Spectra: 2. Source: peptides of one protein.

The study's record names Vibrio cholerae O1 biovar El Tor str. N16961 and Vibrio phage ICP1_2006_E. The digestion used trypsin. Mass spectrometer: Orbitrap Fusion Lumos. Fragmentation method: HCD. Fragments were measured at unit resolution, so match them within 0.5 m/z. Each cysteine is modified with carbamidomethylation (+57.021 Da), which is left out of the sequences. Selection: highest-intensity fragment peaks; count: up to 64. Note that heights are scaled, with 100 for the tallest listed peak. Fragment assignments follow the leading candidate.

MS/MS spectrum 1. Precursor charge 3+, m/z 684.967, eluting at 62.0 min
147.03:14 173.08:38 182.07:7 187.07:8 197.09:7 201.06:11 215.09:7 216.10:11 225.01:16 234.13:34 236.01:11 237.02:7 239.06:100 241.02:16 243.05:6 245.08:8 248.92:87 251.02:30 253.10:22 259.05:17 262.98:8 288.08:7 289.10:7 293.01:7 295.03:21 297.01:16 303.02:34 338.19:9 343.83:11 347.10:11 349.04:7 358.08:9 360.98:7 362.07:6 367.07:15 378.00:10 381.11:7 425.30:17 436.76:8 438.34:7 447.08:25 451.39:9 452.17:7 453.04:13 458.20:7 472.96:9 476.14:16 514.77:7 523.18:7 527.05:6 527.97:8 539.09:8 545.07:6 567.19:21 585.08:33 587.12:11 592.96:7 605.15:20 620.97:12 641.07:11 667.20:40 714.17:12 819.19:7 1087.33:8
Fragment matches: 147.03 y1 | 173.08 a2 | 201.06 b2 | 216.10 y2-H2O | 234.13 y2 | 239.06 y4++ | 288.08 a3 | 303.02 y5++ | 347.10 y3 | 358.08 b6++ | 453.04 b4 | 458.20 y4-H2O | 476.14 y4 | 567.19 b5 | 587.12 y5-H2O | 605.15 y5 | 714.17 b6 | 819.19 y7 | 1087.33 b9
Hits:
  SIDHNFEEDM(ox)DVEELSK | 99%

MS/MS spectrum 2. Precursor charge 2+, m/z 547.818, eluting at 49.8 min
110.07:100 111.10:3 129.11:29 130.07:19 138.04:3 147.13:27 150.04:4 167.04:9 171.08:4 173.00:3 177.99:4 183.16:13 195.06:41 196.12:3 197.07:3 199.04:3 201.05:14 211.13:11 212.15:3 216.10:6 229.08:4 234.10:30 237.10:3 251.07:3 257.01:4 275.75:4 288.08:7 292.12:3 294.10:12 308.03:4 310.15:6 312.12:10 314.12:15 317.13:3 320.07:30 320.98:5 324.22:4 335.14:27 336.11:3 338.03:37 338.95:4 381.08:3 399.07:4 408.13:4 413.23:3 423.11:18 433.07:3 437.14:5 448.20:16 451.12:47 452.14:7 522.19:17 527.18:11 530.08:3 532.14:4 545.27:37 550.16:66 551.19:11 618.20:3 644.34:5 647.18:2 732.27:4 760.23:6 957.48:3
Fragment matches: 129.11 y1-H2O | 147.13 y1 | 167.04 a2 | 195.06 b2 | 216.10 y2-H2O | 234.10 y2 | 310.15 a3 | 317.13 y3-H2O | 320.07 b3-H2O | 335.14 y3 | 338.03 b3 | 423.11 a4 | 433.07 b4-H2O | 448.20 y4 | 451.12 b4 | 452.14 b4 13C | 527.18 y5-H2O | 532.14 b5-H2O | 545.27 y5 | 550.16 b5 | 551.19 b5 13C | 644.34 y6 | 647.18 b6 | 760.23 b7 | 957.48 y9
Hits:
  HGE(me)IVPLTSK | 90%

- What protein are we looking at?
  Uncharacterized protein ORF127 (ORF127, F1D1F0, Vibrio phage).

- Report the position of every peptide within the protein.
  HGEIVPLTSK (422-431), SIDHNFEEDMDVEELSK (459-475).

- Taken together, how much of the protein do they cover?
  Covered: 27 of 508 residues = 5%.